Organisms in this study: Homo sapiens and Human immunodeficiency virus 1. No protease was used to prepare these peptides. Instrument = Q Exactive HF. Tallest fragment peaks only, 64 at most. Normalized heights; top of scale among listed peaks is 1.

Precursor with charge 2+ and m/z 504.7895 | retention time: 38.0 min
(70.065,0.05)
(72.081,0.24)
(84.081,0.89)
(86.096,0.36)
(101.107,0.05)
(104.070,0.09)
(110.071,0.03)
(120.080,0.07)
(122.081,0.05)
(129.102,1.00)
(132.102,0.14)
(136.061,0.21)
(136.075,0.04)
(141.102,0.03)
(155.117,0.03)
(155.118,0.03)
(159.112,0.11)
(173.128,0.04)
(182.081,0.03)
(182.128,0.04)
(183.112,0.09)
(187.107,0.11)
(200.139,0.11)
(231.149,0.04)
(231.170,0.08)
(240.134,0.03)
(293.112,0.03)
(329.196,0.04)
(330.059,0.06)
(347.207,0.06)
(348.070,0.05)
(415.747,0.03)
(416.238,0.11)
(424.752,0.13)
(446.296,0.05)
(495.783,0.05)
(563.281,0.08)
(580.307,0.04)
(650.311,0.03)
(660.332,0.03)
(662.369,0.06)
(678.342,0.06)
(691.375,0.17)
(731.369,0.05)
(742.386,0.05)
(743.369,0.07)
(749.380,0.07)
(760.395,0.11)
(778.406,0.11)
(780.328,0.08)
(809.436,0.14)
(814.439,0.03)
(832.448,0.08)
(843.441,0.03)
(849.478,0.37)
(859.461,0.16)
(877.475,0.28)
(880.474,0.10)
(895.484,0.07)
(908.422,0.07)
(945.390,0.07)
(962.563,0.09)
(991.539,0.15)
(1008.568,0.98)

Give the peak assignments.
72.081 imm(V)
84.081 imm(K-17)
86.096 imm(L/I)
101.107 a(1)
120.080 imm(F)
132.102 y(1)
182.128 b(2)-18
183.112 b(2)-17
200.139 b(2)
231.170 y(2)
329.196 b(3)-18
347.207 b(3)
446.296 y(4)
495.783 precursor-18^2
563.281 b(5)
662.369 y(6)
691.375 b(6)
760.395 b(7)-18
778.406 b(7)
809.436 y(7)
849.478 a(8)
859.461 b(8)-18
877.475 b(8)
880.474 y(8)
1008.568 precursor

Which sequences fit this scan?
  KAFSEKSVL, very strong

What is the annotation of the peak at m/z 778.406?
The peak at m/z 778.406 is the ion b(7), which here means the first 7 residues (KAFSEKS), charge 1+.

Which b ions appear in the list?
b2, b3, b5, b6, b7 and b8.

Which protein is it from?
Zinc finger protein 782 (ZNF782, Q6ZMW2, Homo sapiens), residues 625 to 633.